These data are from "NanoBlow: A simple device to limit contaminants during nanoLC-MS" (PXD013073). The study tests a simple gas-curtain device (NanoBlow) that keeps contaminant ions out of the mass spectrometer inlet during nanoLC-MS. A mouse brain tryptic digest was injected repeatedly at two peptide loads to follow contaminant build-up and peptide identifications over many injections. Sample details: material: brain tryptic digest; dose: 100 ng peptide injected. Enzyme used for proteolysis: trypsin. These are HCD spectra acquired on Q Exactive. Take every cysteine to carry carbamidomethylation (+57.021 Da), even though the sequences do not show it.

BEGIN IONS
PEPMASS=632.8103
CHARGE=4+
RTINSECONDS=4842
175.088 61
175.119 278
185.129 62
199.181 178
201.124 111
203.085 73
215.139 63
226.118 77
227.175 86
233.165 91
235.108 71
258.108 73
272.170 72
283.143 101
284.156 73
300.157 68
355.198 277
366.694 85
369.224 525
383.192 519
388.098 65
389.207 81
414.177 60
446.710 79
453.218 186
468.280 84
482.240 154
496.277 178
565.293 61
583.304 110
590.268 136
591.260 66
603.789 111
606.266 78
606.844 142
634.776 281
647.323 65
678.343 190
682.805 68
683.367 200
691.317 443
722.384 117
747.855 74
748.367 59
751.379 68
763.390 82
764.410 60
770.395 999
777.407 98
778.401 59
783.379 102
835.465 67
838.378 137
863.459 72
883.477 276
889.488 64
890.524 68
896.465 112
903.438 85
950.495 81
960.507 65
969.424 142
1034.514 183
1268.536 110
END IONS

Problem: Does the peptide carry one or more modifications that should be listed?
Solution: No, there is none to report.

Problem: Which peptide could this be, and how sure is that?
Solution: {"LMHAPQVADAILGNQMFTHYDR": "confident"}

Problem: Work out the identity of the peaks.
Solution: y1 at 175.119, int(ADA) at 258.108, int(DAI) at 300.157, b7++ at 389.207, b9++ at 482.240, b11-H2O++ at 565.293, y4 at 590.268, y9++ at 606.266, y10++ at 634.776, b6 at 678.343, y11-NH3++ at 682.805, y5 at 691.317, y12++ at 747.855, b7 at 777.407, y13++ at 783.379, y6 at 838.378, y7 at 969.424, b10 at 1034.514, y10 at 1268.536

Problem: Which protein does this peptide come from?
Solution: Clathrin heavy chain 1 (Cltc, Q68FD5), residues 589 to 610; the same sequence is also encoded elsewhere (other genes: 1).